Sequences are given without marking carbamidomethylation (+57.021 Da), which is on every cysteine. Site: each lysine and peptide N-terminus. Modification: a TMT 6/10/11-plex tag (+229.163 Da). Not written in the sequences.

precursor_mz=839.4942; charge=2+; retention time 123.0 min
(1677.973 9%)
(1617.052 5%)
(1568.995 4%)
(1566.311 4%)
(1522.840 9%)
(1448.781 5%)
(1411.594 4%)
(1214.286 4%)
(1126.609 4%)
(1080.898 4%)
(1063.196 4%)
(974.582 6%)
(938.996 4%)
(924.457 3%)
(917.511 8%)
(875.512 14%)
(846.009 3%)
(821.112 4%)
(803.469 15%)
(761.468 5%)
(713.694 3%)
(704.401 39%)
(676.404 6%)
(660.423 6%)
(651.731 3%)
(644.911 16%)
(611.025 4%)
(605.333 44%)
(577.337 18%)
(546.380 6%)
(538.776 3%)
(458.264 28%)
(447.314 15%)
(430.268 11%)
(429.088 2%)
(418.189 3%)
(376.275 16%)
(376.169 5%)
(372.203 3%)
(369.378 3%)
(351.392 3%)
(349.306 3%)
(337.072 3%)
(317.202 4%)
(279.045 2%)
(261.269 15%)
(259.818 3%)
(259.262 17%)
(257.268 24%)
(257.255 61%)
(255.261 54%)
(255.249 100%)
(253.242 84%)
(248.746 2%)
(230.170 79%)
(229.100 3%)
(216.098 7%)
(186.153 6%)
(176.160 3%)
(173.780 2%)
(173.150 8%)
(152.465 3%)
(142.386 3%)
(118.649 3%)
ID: PMFVVNTNVAK
Confidence: very high
Modifications: only the fixed ones; Monoisotopic mass: 1676.9689 Da; Precursor error: +2.9 ppm; Explained intensity: 38%; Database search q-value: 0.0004; Protein: Macrophage migration inhibitory factor (A0A3Q2EGT6); Organism: Cyprinodon variegatus; Precursor neutral mass: 1676.974 Da; Order taken from the database: P1-M2
Fragment ions:
(1677.973 9%) "parent"
(1617.052 5%) "unassigned"
(1568.995 4%) "unassigned"
(1566.311 4%) "unassigned"
(1522.840 9%) "unassigned"
(1448.781 5%) "unassigned"
(1411.594 4%) "unassigned"
(1214.286 4%) "unassigned"
(1126.609 4%) "unassigned"
(1080.898 4%) "unassigned"
(1063.196 4%) "unassigned"
(974.582 6%) "y7"
(938.996 4%) "unassigned"
(924.457 3%) "unassigned"
(917.511 8%) "b6"
(875.512 14%) "y6"
(846.009 3%) "unassigned"
(821.112 4%) "unassigned"
(803.469 15%) "b5"
(761.468 5%) "y5"
(713.694 3%) "unassigned"
(704.401 39%) "b4"
(676.404 6%) "a4"
(660.423 6%) "y4"
(651.731 3%) "unassigned"
(644.911 16%) "unassigned"
(611.025 4%) "unassigned"
(605.333 44%) "b3"
(577.337 18%) "a3"
(546.380 6%) "y3"
(538.776 3%) "unassigned"
(458.264 28%) "b2"
(447.314 15%) "y2"
(430.268 11%) "a2"
(429.088 2%) "unassigned"
(418.189 3%) "unassigned"
(376.275 16%) "y1"
(376.169 5%) "unassigned"
(372.203 3%) "unassigned"
(369.378 3%) "unassigned"
(351.392 3%) "unassigned"
(349.306 3%) "unassigned"
(337.072 3%) "unassigned"
(317.202 4%) "unassigned"
(279.045 2%) "unassigned"
(261.269 15%) "unassigned"
(259.818 3%) "unassigned"
(259.262 17%) "unassigned"
(257.268 24%) "unassigned"
(257.255 61%) "unassigned"
(255.261 54%) "unassigned"
(255.249 100%) "unassigned"
(253.242 84%) "unassigned"
(248.746 2%) "unassigned"
(230.170 79%) "whole tag"
(229.100 3%) "unassigned"
(216.098 7%) "unassigned"
(186.153 6%) "unassigned"
(176.160 3%) "unassigned"
(173.780 2%) "unassigned"
(173.150 8%) "unassigned"
(152.465 3%) "unassigned"
(142.386 3%) "unassigned"
(118.649 3%) "unassigned"

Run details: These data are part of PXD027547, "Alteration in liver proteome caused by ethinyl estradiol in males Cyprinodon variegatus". Species sampled: Cyprinodon variegatus. Conditions of this sample: run type: fraction series; material: liver; sex: male; TMT mix: 5 ethinyl estradiol 100 ng/L pools and 5 solvent control (DMSO) pools; time: 7 days exposure. Proteolysis was carried out with trypsin. Instrument: LTQ Orbitrap Elite.